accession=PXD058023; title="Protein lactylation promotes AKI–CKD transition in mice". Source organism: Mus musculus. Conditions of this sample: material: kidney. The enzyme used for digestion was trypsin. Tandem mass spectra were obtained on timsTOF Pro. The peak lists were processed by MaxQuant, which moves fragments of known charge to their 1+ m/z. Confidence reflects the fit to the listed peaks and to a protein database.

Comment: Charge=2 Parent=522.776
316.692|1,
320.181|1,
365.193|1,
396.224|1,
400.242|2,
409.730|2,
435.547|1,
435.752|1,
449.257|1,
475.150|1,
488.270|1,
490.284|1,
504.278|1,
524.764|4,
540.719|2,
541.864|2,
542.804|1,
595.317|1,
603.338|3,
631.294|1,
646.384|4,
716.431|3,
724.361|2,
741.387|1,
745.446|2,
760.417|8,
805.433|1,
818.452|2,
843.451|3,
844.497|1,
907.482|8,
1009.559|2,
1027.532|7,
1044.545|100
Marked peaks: 760.42 = y5, 907.48 = y6 +F, 741.39 = b5, 724.36 = b5-NH3, 1044.55 = prec
Peptide matches: {"HFEK[+86.0368]LER": "40%"}